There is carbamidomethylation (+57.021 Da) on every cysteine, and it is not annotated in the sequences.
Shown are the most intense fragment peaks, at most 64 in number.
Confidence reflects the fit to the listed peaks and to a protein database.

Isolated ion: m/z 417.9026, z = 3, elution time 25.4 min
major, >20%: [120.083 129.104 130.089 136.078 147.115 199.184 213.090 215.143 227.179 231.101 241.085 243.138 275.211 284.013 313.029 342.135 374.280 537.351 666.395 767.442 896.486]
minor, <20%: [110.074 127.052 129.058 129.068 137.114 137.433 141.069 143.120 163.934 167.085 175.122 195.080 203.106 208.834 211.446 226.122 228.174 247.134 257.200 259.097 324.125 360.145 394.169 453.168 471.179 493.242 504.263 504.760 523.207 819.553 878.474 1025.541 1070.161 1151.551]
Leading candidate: IIEETEYVKK - 99%
Modified residues: none
Formula: C57H94N12O19
Calculated mass: 1250.6758 Da
Explained intensity: 76%
Bonds covered: 8 of 9
Protein's organism: Homo sapiens
Neutral mass: 1250.686 Da
Annotation: 199.184: a2; 129.104: y1-H2O; 767.442: y6; 896.486: y7; 147.115: y1; 275.211: y2; 215.143: internal IE-CO; 136.078: imm. Y; 537.351: y4; 231.101: internal ET; 243.138: internal IE; 130.089: y1-NH3; 666.395: y5; 374.280: y3; 342.135: internal EET-H2O; 213.090: internal ET-H2O; 227.179: b2; 241.085: internal EE-H2O; 504.760: y8-NH3²⁺; 257.200: y2-H2O; 504.263: y8-H2O²⁺; 228.174: internal VK; 259.097: internal EE; 394.169: internal TEY; 203.106: internal ET-CO; 878.474: y7-H2O; 360.145: internal EET

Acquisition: Source organism: Homo sapiens. Fragment ions were generated by HCD.